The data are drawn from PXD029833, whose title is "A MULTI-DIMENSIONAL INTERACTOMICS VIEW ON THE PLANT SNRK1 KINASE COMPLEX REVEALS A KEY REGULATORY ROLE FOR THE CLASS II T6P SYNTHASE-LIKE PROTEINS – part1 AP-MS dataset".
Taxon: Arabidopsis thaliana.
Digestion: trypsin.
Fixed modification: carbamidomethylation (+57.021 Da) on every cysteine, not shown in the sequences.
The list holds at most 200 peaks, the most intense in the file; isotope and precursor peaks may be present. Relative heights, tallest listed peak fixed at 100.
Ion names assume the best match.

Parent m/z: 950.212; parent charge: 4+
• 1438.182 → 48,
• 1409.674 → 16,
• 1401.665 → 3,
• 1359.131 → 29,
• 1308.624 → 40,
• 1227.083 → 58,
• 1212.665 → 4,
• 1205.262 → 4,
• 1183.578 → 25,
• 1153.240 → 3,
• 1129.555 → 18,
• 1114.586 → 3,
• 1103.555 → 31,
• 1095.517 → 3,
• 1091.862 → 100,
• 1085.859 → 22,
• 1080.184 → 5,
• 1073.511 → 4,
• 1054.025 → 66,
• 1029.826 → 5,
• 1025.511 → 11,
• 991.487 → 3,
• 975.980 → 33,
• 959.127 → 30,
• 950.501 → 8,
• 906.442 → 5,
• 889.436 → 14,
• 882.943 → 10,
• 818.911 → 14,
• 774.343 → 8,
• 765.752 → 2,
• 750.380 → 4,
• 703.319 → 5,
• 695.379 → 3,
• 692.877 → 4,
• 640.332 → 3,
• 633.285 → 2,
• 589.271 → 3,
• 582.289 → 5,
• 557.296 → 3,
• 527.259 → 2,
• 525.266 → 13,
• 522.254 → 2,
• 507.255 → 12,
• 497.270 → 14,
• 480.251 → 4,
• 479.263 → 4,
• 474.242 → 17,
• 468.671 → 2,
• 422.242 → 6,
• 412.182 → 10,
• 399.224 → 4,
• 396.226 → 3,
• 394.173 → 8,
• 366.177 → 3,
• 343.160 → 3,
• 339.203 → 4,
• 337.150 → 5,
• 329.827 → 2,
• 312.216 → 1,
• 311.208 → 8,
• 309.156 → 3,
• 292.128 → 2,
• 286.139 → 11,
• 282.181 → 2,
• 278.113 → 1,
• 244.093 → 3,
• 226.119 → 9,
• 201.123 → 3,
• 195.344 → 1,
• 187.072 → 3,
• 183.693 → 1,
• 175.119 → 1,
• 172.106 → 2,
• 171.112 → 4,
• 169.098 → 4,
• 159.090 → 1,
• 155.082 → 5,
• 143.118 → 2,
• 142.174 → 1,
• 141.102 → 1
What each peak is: 141.102 internal PA-CO, 143.118 internal IG-CO, 155.082 internal GP, 159.090 imm(W), 169.098 internal PA, 171.112 internal IG, 175.119 y1, 187.072 b2, 226.119 internal GPA, 244.093 b3, 282.181 internal PAI, 286.139 internal GID, 339.203 internal GPAI, 343.160 y6-H2O^2+, 394.173 b5-H2O, 399.224 internal IGID, 412.182 b5, 474.242 y4, 497.270 a6, 507.255 b6-H2O, 525.266 b6, 582.289 b7, 589.271 y5, 692.877 y12^2+, 695.379 b8, 703.319 y6, 750.380 y13^2+, 774.343 y7, 818.911 y14^2+, 882.943 y15^2+, 889.436 y32^4+, 906.442 y23^3+, 959.127 y25^3+, 975.980 y16^2+, 1025.511 y17^2+, 1054.025 y18^2+, 1091.862 y29^3+, 1103.555 y19^2+, 1129.555 y10, 1153.240 y31^3+, 1183.578 y20^2+, 1227.083 y21^2+, 1308.624 y22^2+, 1359.131 y23^2+, 1409.674 y24^2+, 1438.182 y25^2+
Plausible peptides:
1) GEGPAIGIDLGTTYSCVGVWQHDRVEIIANDQGNR [99%]
Mods: only the fixed ones
Matched intensity: 85%
Bonds covered: 27 of 34
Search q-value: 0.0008
Stretches of unproven order: G1-E2, D9-L10, R24-V25, E26-I28, Q32-N34